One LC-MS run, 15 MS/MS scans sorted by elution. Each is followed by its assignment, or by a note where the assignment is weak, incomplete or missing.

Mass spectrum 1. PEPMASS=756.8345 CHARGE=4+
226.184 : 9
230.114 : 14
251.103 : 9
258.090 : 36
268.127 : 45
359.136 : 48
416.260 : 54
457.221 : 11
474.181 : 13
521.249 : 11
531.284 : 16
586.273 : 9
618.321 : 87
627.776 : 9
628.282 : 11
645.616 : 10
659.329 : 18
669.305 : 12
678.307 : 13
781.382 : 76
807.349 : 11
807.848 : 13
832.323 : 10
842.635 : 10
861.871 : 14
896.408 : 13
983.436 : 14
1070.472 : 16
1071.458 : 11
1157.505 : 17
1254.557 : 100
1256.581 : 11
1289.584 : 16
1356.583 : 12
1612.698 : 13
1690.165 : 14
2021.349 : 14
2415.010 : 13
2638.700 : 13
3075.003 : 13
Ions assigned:
230.114: int TQ
251.103: int YS
258.090: int PC[Carbamidomethyl]
359.136: int PC[Carbamidomethyl]T
416.260: y_3
474.181: int PSSSD
531.284: y_4
618.321: y_5
627.776: y_11²⁺
628.282: y_11²⁺ 13C
669.305: y_12-H2O²⁺
678.307: y_12²⁺
781.382: y_6
861.871: y_15-H2O²⁺
896.408: y_7
983.436: y_8
1070.472: y_9
1071.458: y_19-NH3²⁺
1157.505: y_10
1254.557: y_11
1612.698: y_14
Candidate: [Acetyl]-M[Oxidation]KSSSSVTTSETQPC[Carbamidomethyl]TPSSSDYSDLQR
Confidence: high
Cleavages seen: 11 of 26
Observed mass: 3023.309 Da
Order not fixed by the main ion series: M1-Q13, P14-C15, L25-R27

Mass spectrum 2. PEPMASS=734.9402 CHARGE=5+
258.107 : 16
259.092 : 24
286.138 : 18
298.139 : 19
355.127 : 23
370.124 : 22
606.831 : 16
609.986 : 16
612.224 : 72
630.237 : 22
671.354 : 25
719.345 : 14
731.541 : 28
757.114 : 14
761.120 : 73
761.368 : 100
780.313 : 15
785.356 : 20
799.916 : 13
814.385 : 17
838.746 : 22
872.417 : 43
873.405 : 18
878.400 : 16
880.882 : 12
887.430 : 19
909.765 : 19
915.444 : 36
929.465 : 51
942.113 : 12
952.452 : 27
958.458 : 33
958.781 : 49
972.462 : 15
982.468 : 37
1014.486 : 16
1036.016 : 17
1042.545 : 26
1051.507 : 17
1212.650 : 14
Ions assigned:
258.107: b_2
259.092: int EE
298.139: int PAE
370.124: b_3-NH3
606.831: y_11²⁺
609.986: y_16³⁺
612.224: b_5-H2O
630.237: b_5
671.354: y_12²⁺
731.541: prec-NH3⁵⁺
780.313: b_7-H2O
799.916: y_14²⁺
838.746: y_22³⁺
872.417: y_23³⁺
915.444: y_24³⁺
929.465: y_8
958.458: y_25³⁺
1014.486: y_27³⁺
1036.016: y_18²⁺
1042.545: y_9
1212.650: y_11
Candidate: QEEENPAEETGEEKQDTQEKEGILPERAEEAK
Confidence: high
Cleavages seen: 13 of 31
Observed mass: 3669.665 Da
Order not fixed by the main ion series: Q1-E2, E3-N5, P6-A7, G11-K14, Q15-D16, T17-Q18, E19-K20, G22-I23, P25-K32

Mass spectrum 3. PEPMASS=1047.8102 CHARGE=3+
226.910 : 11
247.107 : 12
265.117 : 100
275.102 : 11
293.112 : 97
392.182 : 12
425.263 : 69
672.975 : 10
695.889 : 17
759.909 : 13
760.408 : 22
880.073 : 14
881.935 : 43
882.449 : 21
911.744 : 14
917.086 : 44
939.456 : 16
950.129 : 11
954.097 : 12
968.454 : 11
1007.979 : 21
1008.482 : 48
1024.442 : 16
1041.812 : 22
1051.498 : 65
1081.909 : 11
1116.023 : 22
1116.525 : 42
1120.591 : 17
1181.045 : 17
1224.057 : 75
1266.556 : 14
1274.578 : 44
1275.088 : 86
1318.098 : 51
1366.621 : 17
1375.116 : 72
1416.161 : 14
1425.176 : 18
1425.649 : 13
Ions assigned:
265.117: a_2
275.102: b_2-H2O
293.112: b_2
392.182: b_3
425.263: y_3
759.909: y_12²⁺
760.408: y_12²⁺ 13C
881.935: y_14²⁺
917.086: y_23³⁺
939.456: y_15²⁺
1007.979: y_16²⁺
1008.482: y_16²⁺ 13C
1051.498: y_17²⁺
1116.023: y_18²⁺
1116.525: y_18²⁺ 13C
1120.591: y_9
1224.057: y_20²⁺
1274.578: y_21²⁺
1275.088: y_21²⁺ 13C
1318.098: y_22²⁺
1366.621: y_23-NH3²⁺
1375.116: y_23²⁺
Candidate: EYVNSTSEESHDEDEIRPVQQQDLHR isolated at M+1
Confidence: high
Cleavages seen: 13 of 25
Observed mass: 3140.409 Da (M+1 peak)
Order not fixed by the main ion series: E1-Y2, S7-E8, E13-D14, E15-R17, P18-D23, L24-R26

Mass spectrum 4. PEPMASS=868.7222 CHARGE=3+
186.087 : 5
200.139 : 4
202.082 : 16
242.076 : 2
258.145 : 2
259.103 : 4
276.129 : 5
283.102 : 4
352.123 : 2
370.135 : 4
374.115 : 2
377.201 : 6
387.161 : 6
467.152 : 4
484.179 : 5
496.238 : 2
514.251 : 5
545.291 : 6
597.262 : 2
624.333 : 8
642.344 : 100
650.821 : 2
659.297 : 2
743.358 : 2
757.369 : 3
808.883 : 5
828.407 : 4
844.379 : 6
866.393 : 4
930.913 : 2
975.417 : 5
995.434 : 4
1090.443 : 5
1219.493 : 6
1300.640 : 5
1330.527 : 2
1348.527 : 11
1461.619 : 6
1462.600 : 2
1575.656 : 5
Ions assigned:
186.087: int GQ
200.139: int KA
202.082: b_2
242.076: b_3-NH3
258.145: y_2-H2O
259.103: b_3
370.135: b_4-NH3
374.115: int EED
377.201: y_3
387.161: b_4
484.179: b_5-NH3
496.238: int PPATE
545.291: y_5
597.262: b_6-NH3
624.333: y_6-H2O
642.344: y_6
650.821: y_12²⁺
743.358: y_14²⁺
757.369: y_7
808.883: y_15²⁺
828.407: y_8
866.393: y_16²⁺
930.913: y_17²⁺
995.434: y_18²⁺
1300.640: y_12
Candidate: NSGQNLEEDMGQSEQKADPPATEK isolated at M+1
Confidence: high
Cleavages seen: 14 of 23
Observed mass: 2603.145 Da (M+1 peak)
Order not fixed by the main ion series: N1-S2, N5-L6, G11-Q12, S13-K16, P20-A21, T22-K24

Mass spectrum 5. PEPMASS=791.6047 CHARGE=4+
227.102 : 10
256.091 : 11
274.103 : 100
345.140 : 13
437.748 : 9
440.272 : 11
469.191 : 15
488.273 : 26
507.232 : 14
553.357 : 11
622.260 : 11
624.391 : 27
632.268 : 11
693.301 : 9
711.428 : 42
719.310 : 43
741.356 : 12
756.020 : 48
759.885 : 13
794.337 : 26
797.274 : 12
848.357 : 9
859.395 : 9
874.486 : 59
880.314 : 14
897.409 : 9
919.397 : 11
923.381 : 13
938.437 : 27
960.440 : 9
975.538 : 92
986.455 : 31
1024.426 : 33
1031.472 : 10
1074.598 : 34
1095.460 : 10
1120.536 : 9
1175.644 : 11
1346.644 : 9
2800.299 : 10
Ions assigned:
256.091: b_3-H2O
274.103: b_3
345.140: b_4
437.748: y_7²⁺
440.272: y_3
488.273: y_8²⁺
553.357: y_4
624.391: y_5
711.428: y_6
874.486: y_7
897.409: y_23³⁺
975.538: y_8
986.455: y_17²⁺
1074.598: y_9
1175.644: y_10
Candidate: TGDAESSEMQRPPPDC[Carbamidomethyl]DDTVTYSALHKR
Confidence: high
Cleavages seen: 12 of 27
Observed mass: 3162.390 Da
Order not fixed by the main ion series: T1-D3, S6-R11, P12-D18, H26-R28

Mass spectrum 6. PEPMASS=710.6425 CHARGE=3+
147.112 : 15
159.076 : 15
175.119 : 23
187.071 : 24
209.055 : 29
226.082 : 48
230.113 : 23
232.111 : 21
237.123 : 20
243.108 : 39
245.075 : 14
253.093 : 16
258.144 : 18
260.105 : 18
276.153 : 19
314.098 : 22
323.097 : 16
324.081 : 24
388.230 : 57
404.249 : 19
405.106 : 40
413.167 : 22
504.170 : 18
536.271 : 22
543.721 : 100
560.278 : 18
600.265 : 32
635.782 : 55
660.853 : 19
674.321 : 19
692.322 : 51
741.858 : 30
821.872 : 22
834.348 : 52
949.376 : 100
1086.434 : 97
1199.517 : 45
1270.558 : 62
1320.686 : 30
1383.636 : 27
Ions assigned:
175.119: y_1
226.082: b_2-NH3
232.111: int C[Carbamidomethyl]V-CO
243.108: b_2
245.075: int DE
253.093: int HD
260.105: int C[Carbamidomethyl]V
388.230: y_3
405.106: int DEC[Carbamidomethyl]
543.721: y_9²⁺
560.278: y_5
600.265: y_10²⁺
635.782: y_11²⁺
674.321: y_6
692.322: y_12²⁺
741.858: y_13²⁺
821.872: y_14²⁺
834.348: y_7
949.376: y_8
1086.434: y_9
1199.517: y_10
1270.558: y_11
1383.636: y_12
Candidate: NQDEC[Carbamidomethyl]VIALHDC[Carbamidomethyl]NGDVNR isolated at M+1
Confidence: high
Cleavages seen: 13 of 17
Observed mass: 2128.906 Da (M+1 peak)
Order not fixed by the main ion series: N1-Q2, D3-E4, G14-D15, V16-N17

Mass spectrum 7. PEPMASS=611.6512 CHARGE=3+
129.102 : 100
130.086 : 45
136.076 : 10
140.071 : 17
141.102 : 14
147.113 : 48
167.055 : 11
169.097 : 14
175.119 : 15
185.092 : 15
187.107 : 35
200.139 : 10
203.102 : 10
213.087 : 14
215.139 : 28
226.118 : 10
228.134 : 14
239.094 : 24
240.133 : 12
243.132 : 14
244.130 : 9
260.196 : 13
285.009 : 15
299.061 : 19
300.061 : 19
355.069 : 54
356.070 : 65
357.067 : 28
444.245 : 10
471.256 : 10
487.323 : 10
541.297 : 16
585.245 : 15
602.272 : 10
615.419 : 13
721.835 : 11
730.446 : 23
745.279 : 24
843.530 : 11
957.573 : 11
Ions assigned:
129.102: y_1-H2O
130.086: y_1-NH3
147.113: y_1
203.102: a_2
213.087: b_2-H2O
260.196: y_2
471.256: int NLDK
487.323: y_4
585.245: b_5-H2O
615.419: y_5
721.835: b_12-H2O²⁺
730.446: y_6
745.279: b_6-H2O
843.530: y_7
957.573: y_8
Candidate: ETEKDC[Carbamidomethyl]LNLDKNLIK
Confidence: very high
Cleavages seen: 7 of 14
Observed mass: 1831.932 Da
Order not fixed by the main ion series: E1-L7, N12-L13

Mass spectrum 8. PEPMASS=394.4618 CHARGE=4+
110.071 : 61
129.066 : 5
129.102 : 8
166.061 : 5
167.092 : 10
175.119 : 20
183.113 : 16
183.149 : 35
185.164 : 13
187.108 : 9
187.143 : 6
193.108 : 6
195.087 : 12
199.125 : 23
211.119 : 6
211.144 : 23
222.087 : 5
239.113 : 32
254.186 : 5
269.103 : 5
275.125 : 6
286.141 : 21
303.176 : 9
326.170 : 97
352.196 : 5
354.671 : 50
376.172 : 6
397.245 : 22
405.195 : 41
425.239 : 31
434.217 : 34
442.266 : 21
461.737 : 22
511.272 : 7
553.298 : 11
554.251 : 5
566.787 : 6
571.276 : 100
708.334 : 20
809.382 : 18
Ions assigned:
110.071: H immonium
175.119: y_1
183.149: a_2
211.119: int TH-CO
211.144: b_2
239.113: int TH
275.125: int HH
286.141: y_4²⁺
303.176: y_2
326.170: b_3
352.196: int ITH
354.671: y_5²⁺
376.172: int THH
397.245: a_4
405.195: y_6²⁺
425.239: b_4
434.217: y_3
442.266: int QVIT
461.737: y_7²⁺
511.272: y_8²⁺
553.298: b_5
554.251: y_4-NH3
566.787: y_9-NH3²⁺
571.276: y_4
708.334: y_5
809.382: y_6
Candidate: PIDVQVITHHMQR isolated at M+1
Confidence: high
Cleavages seen: 11 of 12
Observed mass: 1573.818 Da (M+1 peak)
Order not fixed by the main ion series: P1-I2

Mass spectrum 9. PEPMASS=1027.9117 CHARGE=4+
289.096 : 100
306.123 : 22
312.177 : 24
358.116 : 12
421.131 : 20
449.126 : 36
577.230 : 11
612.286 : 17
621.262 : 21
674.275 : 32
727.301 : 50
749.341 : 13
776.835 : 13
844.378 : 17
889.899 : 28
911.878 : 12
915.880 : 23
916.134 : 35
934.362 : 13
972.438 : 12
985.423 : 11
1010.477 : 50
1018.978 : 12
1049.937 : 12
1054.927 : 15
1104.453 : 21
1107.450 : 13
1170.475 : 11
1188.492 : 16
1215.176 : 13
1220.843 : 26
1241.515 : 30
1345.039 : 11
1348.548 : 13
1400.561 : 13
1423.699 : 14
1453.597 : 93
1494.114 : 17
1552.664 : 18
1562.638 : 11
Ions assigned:
289.096: b_3
312.177: y_2
421.131: a_4
449.126: b_4
577.230: y_9-NH3²⁺
612.286: y_5
621.262: y_10²⁺
727.301: y_12²⁺
749.341: y_6
776.835: y_13²⁺
985.423: y_16²⁺
1049.937: y_17²⁺
1107.450: y_18²⁺
1170.475: y_9
1188.492: y_31³⁺
1220.843: y_32³⁺
1241.515: y_10
1345.039: y_22²⁺
1400.561: y_23-NH3²⁺
1453.597: y_12
1494.114: y_25²⁺
1552.664: y_13
Candidate: C[Carbamidomethyl]GAC[Carbamidomethyl]PPGYSGN[Deamidated]GIQC[Carbamidomethyl]TDVDEC[Carbamidomethyl]KEVPDAC[Carbamidomethyl]FNHNGEHR
Confidence: moderate
Observed mass: 4107.618 Da

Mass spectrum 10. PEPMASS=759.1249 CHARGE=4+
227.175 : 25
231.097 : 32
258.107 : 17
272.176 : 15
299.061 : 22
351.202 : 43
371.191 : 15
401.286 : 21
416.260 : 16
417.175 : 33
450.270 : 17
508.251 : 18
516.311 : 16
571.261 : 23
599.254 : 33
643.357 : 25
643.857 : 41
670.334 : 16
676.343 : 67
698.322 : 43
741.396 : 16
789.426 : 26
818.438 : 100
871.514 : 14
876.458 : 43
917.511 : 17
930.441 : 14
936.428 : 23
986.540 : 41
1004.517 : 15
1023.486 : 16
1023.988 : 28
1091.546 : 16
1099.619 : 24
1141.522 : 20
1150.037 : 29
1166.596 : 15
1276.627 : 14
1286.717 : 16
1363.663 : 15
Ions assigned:
227.175: b_2
371.191: int IEQ
401.286: y_3
508.251: int EQIH
516.311: y_4
676.343: y_5
789.426: y_6
876.458: y_7
936.428: y_16²⁺
1004.517: y_8
1091.546: y_9
1141.522: y_20-NH3²⁺
1150.037: y_20²⁺
1276.627: y_11
1363.663: y_12
Candidate: LIEQIHPSKDENQHSNASQSLC[Carbamidomethyl]DIIR isolated at M+1
Confidence: high
Cleavages seen: 12 of 25
Observed mass: 3032.470 Da (M+1 peak)
Order not fixed by the main ion series: E3-H6, P7-D10, E11-H14, N16-A17, I24-R26

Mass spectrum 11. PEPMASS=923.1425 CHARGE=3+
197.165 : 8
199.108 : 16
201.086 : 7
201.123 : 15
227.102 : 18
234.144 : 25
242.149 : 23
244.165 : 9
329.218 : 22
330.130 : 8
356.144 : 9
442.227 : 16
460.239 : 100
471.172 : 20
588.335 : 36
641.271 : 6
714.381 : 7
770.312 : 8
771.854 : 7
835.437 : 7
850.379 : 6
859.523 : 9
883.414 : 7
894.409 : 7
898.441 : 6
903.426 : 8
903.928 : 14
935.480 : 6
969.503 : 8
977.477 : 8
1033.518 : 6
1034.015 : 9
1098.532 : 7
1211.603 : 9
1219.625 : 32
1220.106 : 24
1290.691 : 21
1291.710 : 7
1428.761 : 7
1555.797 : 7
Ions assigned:
199.108: b_2-NH3
201.086: int AE
201.123: int SL
227.102: int PE
234.144: y_2
242.149: int IQ
329.218: b_3
330.130: int AEE
356.144: int PEE
442.227: y_4-H2O
460.239: y_4
471.172: int PEED
588.335: y_5
714.381: y_12²⁺
894.409: b_16-H2O²⁺
898.441: b_8
903.426: b_16²⁺
903.928: b_16²⁺ 13C
969.503: b_9
1033.518: b_18²⁺
1034.015: b_18²⁺ 13C
1098.532: b_10
1211.603: b_11
1219.625: y_21²⁺
1290.691: y_11
1555.797: y_13
Candidate: KSLPEEDVAEIQHAEEFLIKPESK isolated at M+1
Confidence: moderate
Also possible: KSLPEEDVAEIQ[Deamidated]HAEEFLIKPESK - very low
Either deamidation, or the instrument picked a heavier isotope.
Observed mass: 2766.406 Da (M+1 peak)

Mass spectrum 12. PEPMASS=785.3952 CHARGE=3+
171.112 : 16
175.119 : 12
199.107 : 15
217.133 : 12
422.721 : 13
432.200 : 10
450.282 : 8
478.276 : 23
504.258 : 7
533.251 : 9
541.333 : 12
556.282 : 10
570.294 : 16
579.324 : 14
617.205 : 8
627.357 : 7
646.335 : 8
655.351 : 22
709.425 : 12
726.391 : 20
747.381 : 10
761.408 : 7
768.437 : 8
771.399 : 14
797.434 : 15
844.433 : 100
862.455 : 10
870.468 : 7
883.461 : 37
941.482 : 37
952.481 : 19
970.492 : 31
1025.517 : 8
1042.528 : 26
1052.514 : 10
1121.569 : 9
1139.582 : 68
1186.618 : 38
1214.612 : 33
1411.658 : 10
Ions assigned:
171.112: int PT-CO
175.119: y_1
199.107: int PT
556.282: b_5
570.294: y_11²⁺
579.324: y_5
627.357: a_6
655.351: b_6
726.391: y_6
768.437: b_7
797.434: y_7
883.461: b_8
941.482: y_9
952.481: b_9-H2O
970.492: b_9
1042.528: y_10
1121.569: y_11-H2O
1139.582: y_11
1186.618: a_11
1214.612: b_11
Candidate: SRPSQVLDSPFPTGSAFGFSLR isolated at M+1
Confidence: high
Cleavages seen: 12 of 21
Observed mass: 2353.164 Da (M+1 peak)
Order not fixed by the main ion series: S1-Q5, P10-F11, G14-S15, G18-L21

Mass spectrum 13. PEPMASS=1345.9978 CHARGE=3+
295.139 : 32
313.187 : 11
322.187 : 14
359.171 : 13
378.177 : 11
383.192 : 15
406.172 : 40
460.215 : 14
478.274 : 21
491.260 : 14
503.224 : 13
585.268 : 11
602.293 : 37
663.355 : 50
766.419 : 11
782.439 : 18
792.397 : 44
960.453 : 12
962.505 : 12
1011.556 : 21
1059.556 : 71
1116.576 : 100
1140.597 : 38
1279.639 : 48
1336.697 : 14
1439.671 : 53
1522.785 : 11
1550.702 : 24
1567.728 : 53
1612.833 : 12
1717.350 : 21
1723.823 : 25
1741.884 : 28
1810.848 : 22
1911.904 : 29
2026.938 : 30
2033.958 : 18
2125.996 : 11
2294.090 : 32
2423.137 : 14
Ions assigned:
313.187: int PSK
322.187: y_2
359.171: int PNF
378.177: a_4
383.192: int PAVD
406.172: b_4
478.274: y_4
503.224: b_5
585.268: b_6-NH3
602.293: b_6
663.355: y_6
792.397: y_7
960.453: b_9
962.505: y_9
1059.556: y_10
1116.576: y_11
1279.639: y_12
1439.671: y_13
1550.702: y_14-NH3
1567.728: y_14
1612.833: b_15
1717.350: y_32²⁺
1723.823: y_16
1741.884: b_16
1810.848: y_17
1911.904: y_18
2026.938: y_19
2125.996: y_20
2294.090: y_22
2423.137: y_23
Candidate: YGGQPVPNFPSKLQVEPAVDTSGVQC[Carbamidomethyl]YGPGIEGQGVFR isolated at M+1
Confidence: high
Cleavages seen: 21 of 37
Observed mass: 4034.972 Da (M+1 peak)
Order not fixed by the main ion series: Y1-Q4, P7-F9, P10-V15, P17-A18, G23-V24, G30-I31, G33-Q34, G35-V36, F37-R38

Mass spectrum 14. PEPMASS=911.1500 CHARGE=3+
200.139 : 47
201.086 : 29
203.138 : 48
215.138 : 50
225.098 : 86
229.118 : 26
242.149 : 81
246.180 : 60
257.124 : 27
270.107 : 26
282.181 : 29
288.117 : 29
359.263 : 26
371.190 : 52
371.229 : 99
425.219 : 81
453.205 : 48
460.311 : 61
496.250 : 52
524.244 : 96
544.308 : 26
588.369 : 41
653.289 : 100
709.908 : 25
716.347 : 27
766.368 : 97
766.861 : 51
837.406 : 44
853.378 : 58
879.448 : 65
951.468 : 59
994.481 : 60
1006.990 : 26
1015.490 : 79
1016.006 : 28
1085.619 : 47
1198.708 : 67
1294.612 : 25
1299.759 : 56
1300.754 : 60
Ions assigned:
201.086: int AE
215.138: int TL
225.098: int SH
229.118: b_2
242.149: int LQ
246.180: y_2
257.124: int QQ
270.107: int DAT-H2O
288.117: int DAT
359.263: y_3
453.205: b_4
460.311: y_4
496.250: a_5
524.244: b_5
588.369: y_5
653.289: b_6
709.908: y_12-H2O²⁺
716.347: b_13²⁺
766.368: b_7
766.861: b_14²⁺
879.448: b_8
951.468: b_17²⁺
994.481: b_9
1006.990: b_18-NH3²⁺
1015.490: b_18²⁺
1085.619: y_9
1198.708: y_10
1294.612: b_12
1299.759: y_11
1300.754: y_11 13C
Candidate: LDSHAELLDATQHTLQQQIQTLVK isolated at M+1
Confidence: high
Cleavages seen: 17 of 23
Observed mass: 2730.428 Da (M+1 peak)
Order not fixed by the main ion series: L1-D2, S3-H4, A10-Q12, V23-K24

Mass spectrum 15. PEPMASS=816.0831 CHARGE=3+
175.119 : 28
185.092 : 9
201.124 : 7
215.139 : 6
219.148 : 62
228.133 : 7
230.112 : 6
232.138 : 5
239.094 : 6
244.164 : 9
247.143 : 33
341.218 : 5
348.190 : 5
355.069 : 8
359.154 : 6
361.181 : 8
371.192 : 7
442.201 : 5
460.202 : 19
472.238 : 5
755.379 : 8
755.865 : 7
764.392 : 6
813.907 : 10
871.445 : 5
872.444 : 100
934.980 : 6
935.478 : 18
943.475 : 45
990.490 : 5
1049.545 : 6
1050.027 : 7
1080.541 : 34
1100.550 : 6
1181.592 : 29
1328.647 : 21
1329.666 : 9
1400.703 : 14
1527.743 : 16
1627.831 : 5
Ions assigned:
175.119: y_1
215.139: int TL
219.148: a_2
228.133: int VQ
230.112: int TQ
247.143: b_2
341.218: int LVQ
348.190: b_3
359.154: int TQE
361.181: y_3
371.192: int QEL
460.202: int TTQE
472.238: y_9²⁺
755.379: y_14-H2O²⁺
755.865: y_14-NH3²⁺
764.392: y_14²⁺
813.907: y_15²⁺
871.445: b_16²⁺
872.444: y_8
934.980: y_17²⁺
935.478: y_17²⁺ 13C
943.475: y_9
990.490: y_18-NH3²⁺
1049.545: y_19²⁺
1080.541: y_10
1100.550: b_10-NH3
1181.592: y_11
1328.647: y_12
1527.743: y_14
Candidate: VFTTQELVQAFTHAPATLEADR isolated at M+1
Confidence: high
Cleavages seen: 13 of 21
Observed mass: 2445.227 Da (M+1 peak)
Order not fixed by the main ion series: V1-F2, T4-Q5, E6-L7, Q9-A10, P15-A16, T17-E19, A20-D21

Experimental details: Species: Homo sapiens. Proteomic study of a single rheumatoid arthritis patient with inadequate response to DMARDs, sampled before and after 4 months of IL6 receptor inhibition with tocilizumab. Five leukocyte populations (CD14, CD4, CD8, CD19, CD56) were isolated by positive enrichment and profiled, with three replicate runs per population and time point. Recorded for this sample: clinical group: rheumatoid arthritis; material: CD8+ T cells; treatment: tocilizumab; time: 4 months; method: LC-MS/MS Q Exactive. Proteolysis: trypsin. Fragmentation technique: HCD.